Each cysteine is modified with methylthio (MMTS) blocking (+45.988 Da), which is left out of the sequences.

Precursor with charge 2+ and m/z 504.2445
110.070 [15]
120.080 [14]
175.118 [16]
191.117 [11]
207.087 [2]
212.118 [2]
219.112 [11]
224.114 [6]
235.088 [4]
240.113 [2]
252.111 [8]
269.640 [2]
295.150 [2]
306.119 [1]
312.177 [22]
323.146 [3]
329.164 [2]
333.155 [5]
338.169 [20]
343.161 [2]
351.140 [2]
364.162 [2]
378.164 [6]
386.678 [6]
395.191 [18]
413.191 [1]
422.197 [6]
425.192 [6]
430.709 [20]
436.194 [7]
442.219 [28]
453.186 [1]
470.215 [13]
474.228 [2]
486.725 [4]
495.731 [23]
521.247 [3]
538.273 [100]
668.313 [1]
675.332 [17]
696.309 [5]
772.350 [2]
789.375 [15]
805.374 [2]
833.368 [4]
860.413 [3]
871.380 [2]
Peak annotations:
110.070: immonium H
120.080: immonium F
175.118: y1
191.117: a2
219.112: b2
224.114: NH-CO internal
252.111: NH internal
269.640: y4++
295.150: y2-NH3
312.177: y2
323.146: ANH internal
329.164: y5-H2O++
333.155: b3
338.169: y5++
364.162: HPE internal
386.678: y6-NH3++
395.191: y6++
422.197: y7-NH3++
430.709: y7++
442.219: a4
453.186: b4-NH3
470.215: b4
495.731: precursor-NH3++
521.247: y4-NH3
538.273: y4
668.313: a6
675.332: y5
696.309: b6
772.350: y6-NH3
789.375: y6
805.374: a7
833.368: b7
860.413: y7
Call: FANHPEHR
Estimated confidence: confident, 99%
Modifications: none
Formula: C44H62N16O12
Monoisotopic mass: 1006.4733 Da
Precursor mass error: +1.1 ppm
Bond coverage: 6 of 7
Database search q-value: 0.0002
Peptide ends: one end was not made by the enzyme

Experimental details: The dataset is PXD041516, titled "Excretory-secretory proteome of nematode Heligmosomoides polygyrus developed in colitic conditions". Sampled organism(s): Heligmosomoides polygyrus bakeri. Recorded for this sample: material: excretory-secretory products; time: L4 stage (6 days post infection). The digestion used trypsin. Measurements were performed with LTQ Orbitrap Elite as the instrument.